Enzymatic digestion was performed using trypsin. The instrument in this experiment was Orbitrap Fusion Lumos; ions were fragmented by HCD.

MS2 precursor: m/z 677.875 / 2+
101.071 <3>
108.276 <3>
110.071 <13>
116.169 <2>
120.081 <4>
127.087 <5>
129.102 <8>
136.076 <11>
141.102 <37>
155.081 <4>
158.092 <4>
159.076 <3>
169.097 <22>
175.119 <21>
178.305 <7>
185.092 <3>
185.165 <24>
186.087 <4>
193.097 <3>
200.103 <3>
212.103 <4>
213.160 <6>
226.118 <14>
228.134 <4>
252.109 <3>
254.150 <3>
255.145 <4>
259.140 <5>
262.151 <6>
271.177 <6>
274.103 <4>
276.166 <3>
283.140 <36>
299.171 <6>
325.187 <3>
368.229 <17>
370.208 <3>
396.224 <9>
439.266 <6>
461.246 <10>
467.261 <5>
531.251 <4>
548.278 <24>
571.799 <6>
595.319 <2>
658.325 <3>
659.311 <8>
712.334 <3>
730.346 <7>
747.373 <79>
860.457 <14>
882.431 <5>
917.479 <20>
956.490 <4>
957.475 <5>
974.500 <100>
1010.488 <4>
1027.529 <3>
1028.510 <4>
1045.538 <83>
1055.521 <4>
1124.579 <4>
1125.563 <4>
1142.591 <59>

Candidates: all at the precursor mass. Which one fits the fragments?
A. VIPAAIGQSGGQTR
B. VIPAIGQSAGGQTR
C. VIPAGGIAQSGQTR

Result: C, VIPAGGIAQSGQTR.

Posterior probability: 99%
Peak identities:
| m/z | ion |
|---|---|
| 101.07 | Imm-Q |
| 141.10 | int. PA-CO |
| 158.09 | y1-NH3 |
| 169.10 | int. PA |
| 175.12 | y1 |
| 185.17 | a2 |
| 186.09 | int. GQ |
| 200.10 | int. AQ |
| 213.16 | b2 |
| 226.12 | int. PAG |
| 228.13 | int. GGI |
| 259.14 | y2-NH3 |
| 276.17 | y2 |
| 283.14 | int. PAGG |
| 299.17 | int. AGGI |
| 370.21 | int. GIAQ |
| 396.22 | int. PAGGI |
| 461.25 | y4 |
| 467.26 | int. PAGGIA |
| 531.25 | y5-NH3 |
| 548.28 | y5 |
| 571.80 | y12++ |
| 658.33 | y6-H2O |
| 659.31 | y6-NH3 |
| 730.35 | y7-NH3 |
| 747.37 | y7 |
| 860.46 | y8 |
| 917.48 | y9 |
| 956.49 | y10-H2O |
| 957.48 | y10-NH3 |
| 974.50 | y10 |
| 1027.53 | y11-H2O |
| 1028.51 | y11-NH3 |
| 1045.54 | y11 |
| 1124.58 | y12-H2O |
| 1125.56 | y12-NH3 |
| 1142.59 | y12 |